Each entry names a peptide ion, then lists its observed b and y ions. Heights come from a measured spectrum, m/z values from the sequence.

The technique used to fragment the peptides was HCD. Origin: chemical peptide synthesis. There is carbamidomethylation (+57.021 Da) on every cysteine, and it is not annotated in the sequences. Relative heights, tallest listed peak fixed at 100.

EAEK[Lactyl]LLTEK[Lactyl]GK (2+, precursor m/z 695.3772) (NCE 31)
	147.113,29% (y1)
	201.087,27% (b2)
	204.134,24% (y2)
	330.130,7% (b3)
	404.250,38% (y3)
	429.234,5% (b7^2+)
	530.816,6% (y8^2+)
	533.293,27% (y4)
	634.341,80% (y5)
	643.330,15% (b5)
	747.425,100% (y6)
	756.414,2% (b6)
	857.461,8% (b7)
	860.509,77% (y7)
	986.504,4% (b8)
	1060.625,16% (y8)
	1186.620,1% (b9)
	1189.667,12% (y9)

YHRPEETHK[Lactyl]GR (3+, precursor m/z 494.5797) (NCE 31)
	175.119,37% (y1)
	229.119,10% (b3^2+)
	232.140,41% (y2)
	285.161,100% (y4^2+)
	301.130,59% (b2)
	335.685,88% (y5^2+)
	342.167,12% (b5^2+)
	400.206,5% (y6^2+)
	406.688,17% (b6^2+)
	432.257,79% (y3)
	457.212,17% (b7^2+)
	464.728,5% (y7^2+)
	513.254,21% (y8^2+)
	525.741,9% (b8^2+)
	569.315,49% (y4)
	591.305,94% (y9^2+)
	625.799,2% (b9^2+)
	654.310,6% (b10^2+)
	659.834,94% (y10^2+)
	670.363,25% (y5)
	683.326,15% (b5)
	799.406,10% (y6)
	812.369,30% (b6)
	913.416,20% (b7)
	928.448,1% (y7)
	1025.501,7% (y8)
	1050.475,3% (b8)

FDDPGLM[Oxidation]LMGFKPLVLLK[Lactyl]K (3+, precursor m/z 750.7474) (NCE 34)
	147.113,35% (y1)
	263.103,66% (b2)
	347.229,94% (y2)
	378.130,69% (b3)
	441.805,16% (y7^2+)
	460.313,38% (y3)
	532.204,7% (b5)
	573.397,38% (y4)
	645.288,7% (b6)
	672.465,27% (y5)
	729.959,10% (y12^2+)
	785.549,8% (y6)
	803.477,14% (y13^2+)
	860.019,11% (y14^2+)
	882.602,100% (y7)
	888.530,27% (y15^2+)
	937.056,50% (y16^2+)
	1010.697,25% (y8)
	1214.787,40% (y10)
	1345.828,9% (y11)

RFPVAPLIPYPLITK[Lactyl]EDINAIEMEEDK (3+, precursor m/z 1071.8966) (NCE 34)
	147.113,27% (y1)
	334.698,9% (b6^2+)
	447.782,9% (b8^2+)
	496.308,7% (b9^2+)
	520.225,9% (y4)
	571.335,11% (b5)
	626.366,10% (b11^2+)
	651.265,20% (y5)
	780.308,33% (y6)
	781.472,23% (b7)
	893.392,15% (y7)
	894.556,100% (b8)
	964.429,9% (y8)
	1078.472,22% (y9)
	1154.672,56% (b10)
	1191.556,12% (y10)
	1306.583,21% (y11)
	1364.809,18% (b12)
	1435.626,17% (y12)
	1578.941,14% (b14)
	1635.742,8% (y13)
	1736.789,18% (y14)

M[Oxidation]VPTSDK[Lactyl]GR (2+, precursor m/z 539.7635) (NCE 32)
	175.119,5% (y1)
	232.140,2% (y2)
	247.111,16% (b2)
	317.661,1% (y5^2+)
	344.164,1% (b3)
	368.185,1% (y6^2+)
	416.712,28% (y7^2+)
	432.257,8% (y3)
	445.212,1% (b4)
	547.283,2% (y4)
	634.315,9% (y5)
	735.363,12% (y6)
	832.416,100% (y7)
	904.408,1% (b8)
	931.484,1% (y8)

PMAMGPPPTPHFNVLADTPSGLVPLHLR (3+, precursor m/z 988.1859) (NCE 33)
	175.119,21% (y1)
	229.101,43% (b2)
	288.203,9% (y2)
	300.138,74% (b3)
	488.200,24% (b5)
	544.832,7% (y10^2+)
	557.762,9% (b11^2+)
	635.399,59% (y5)
	688.318,10% (b13^2+)
	734.467,11% (y6)
	737.852,7% (b14^2+)
	794.394,13% (b15^2+)
	847.551,7% (y7)
	880.406,9% (b9)
	887.426,9% (b17^2+)
	904.573,8% (y8)
	991.605,17% (y9)
	1088.657,100% (y10)
	1141.126,8% (y21^2+)
	1238.179,36% (y23^2+)
	1266.690,18% (y24^2+)
	1304.732,25% (y12)
	1367.729,11% (y26^2+)
	1375.769,32% (y13)
	1474.697,8% (b14)
	1488.853,24% (y14)

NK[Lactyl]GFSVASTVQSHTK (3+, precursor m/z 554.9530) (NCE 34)
	147.113,34% (y1)
	248.160,22% (y2)
	315.166,99% (b2)
	350.193,10% (y6^2+)
	353.182,4% (b6^2+)
	372.188,16% (b3)
	385.219,27% (y3)
	388.701,6% (b7^2+)
	400.717,9% (y7^2+)
	444.233,12% (y8^2+)
	472.251,58% (y4)
	519.256,15% (b4)
	572.801,6% (y11^2+)
	600.310,75% (y5)
	606.288,31% (b5)
	674.846,4% (y13^2+)
	699.378,60% (y6)
	705.357,29% (b6)
	776.394,7% (b7)
	800.426,46% (y7)
	887.458,100% (y8)
	958.495,92% (y9)
	1057.564,12% (y10)
	1144.596,9% (y11)

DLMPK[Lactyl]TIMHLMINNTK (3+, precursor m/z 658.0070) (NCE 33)
	147.113,21% (y1)
	229.118,100% (b2)
	248.160,17% (y2)
	362.203,10% (y3)
	476.246,21% (y4)
	589.330,19% (y5)
	720.371,27% (y6)
	748.887,9% (b12^2+)
	758.405,16% (y12^2+)
	806.931,70% (y13^2+)
	833.455,34% (y7)
	970.514,28% (y8)
	1101.554,23% (y9)
	1214.638,10% (y10)
	1315.686,27% (y11)

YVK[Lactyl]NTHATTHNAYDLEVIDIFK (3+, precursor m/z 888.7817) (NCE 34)
	147.113,65% (y1)
	263.139,30% (b2)
	294.181,100% (y2)
	407.265,40% (y3)
	463.255,37% (b3)
	522.292,55% (y4)
	613.302,15% (b10^2+)
	635.376,34% (y5)
	670.323,49% (b11^2+)
	705.842,28% (b12^2+)
	734.445,26% (y6)
	787.373,7% (b13^2+)
	788.904,10% (y13^2+)
	815.405,10% (b6)
	844.887,65% (b14^2+)
	863.487,23% (y7)
	886.442,20% (b7)
	901.429,26% (b15^2+)
	925.470,9% (y16^2+)
	965.950,52% (b16^2+)
	976.571,29% (y8)
	987.489,13% (b8)
	994.000,10% (y17^2+)
	1015.484,16% (b17^2+)
	1044.523,10% (y18^2+)
	1088.537,10% (b9)
	1091.598,36% (y9)
	1101.545,11% (y19^2+)
	1201.603,17% (y20^2+)
	1225.596,11% (b10)
	1254.662,34% (y10)
	1325.699,21% (y11)
	1339.639,10% (b11)
	1439.742,25% (y12)

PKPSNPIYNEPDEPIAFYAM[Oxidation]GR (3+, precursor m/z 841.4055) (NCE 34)
	175.119,100% (y1)
	226.155,24% (b2)
	232.140,6% (y2)
	311.171,7% (b6^2+)
	379.176,57% (y3)
	450.213,8% (y4)
	506.267,14% (b9^2+)
	521.263,13% (y9^2+)
	524.283,19% (b5)
	570.788,10% (b10^2+)
	613.276,24% (y5)
	619.314,7% (b11^2+)
	676.828,8% (b12^2+)
	734.420,17% (b7)
	760.345,30% (y6)
	789.875,10% (b14^2+)
	831.382,50% (y7)
	897.483,15% (b8)
	944.466,16% (y8)
	1011.526,20% (b9)
	1041.519,36% (y9)
	1140.568,34% (b10)
	1170.561,73% (y10)
	1382.641,10% (y12)
	1481.691,17% (b13)